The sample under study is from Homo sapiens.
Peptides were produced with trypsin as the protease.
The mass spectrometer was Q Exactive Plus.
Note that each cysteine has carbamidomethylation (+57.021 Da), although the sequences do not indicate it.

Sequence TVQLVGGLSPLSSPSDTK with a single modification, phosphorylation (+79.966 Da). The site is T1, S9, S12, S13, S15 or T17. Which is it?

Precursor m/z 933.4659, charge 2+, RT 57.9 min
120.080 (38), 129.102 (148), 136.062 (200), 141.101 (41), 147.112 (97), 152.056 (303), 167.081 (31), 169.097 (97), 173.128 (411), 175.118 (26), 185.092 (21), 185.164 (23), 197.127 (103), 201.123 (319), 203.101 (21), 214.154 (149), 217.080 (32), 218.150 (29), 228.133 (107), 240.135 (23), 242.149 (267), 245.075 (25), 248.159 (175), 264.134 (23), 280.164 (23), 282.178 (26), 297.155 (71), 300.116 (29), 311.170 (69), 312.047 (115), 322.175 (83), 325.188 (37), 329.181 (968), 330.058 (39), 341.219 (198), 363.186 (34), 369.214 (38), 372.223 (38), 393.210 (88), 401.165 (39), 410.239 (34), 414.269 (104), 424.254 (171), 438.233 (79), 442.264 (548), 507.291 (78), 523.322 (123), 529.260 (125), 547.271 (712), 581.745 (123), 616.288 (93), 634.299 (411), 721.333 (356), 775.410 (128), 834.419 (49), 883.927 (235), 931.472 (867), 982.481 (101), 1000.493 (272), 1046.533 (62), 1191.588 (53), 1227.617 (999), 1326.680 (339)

Site: S9. Peptide: TVQLVGGLS(+79.97)PLSSPSDTK. What is seen for y7 at 721.333, y8 at 834.419 and y9 at 931.472 fits S9 and does not fit S12. Modification at S9 explains y6 at 634.299, y7 at 721.333 and y9 at 931.472; modification at S13 does not. When tested against y5 at 547.271, y6 at 634.299 and y9 at 931.472, the placement at S9 holds and the placement at S15 does not.

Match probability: 0.99
Fragment assignments:
y1-H2O: 129.10
y1: 147.11
int SP-H2O: 167.08
a2: 173.13
int SP: 185.09
b2: 201.12
int QL-CO: 214.15
int DT: 217.08
int VQ: 228.13
int QL: 242.15
y2: 248.16
int PSD: 300.12
b3-H2O: 311.17
b3: 329.18
int VQL: 341.22
y3: 363.19
int PSDT: 401.17
a4: 414.27
b4-H2O: 424.25
b4: 442.26
b5-H2O: 523.32
y5-H2O: 529.26
y5: 547.27
y6-H2O: 616.29
y6: 634.30
y7: 721.33
y8: 834.42
y9: 931.47
y10-H3PO4: 1000.49
y13-H3PO4: 1227.62
y14-H3PO4: 1326.68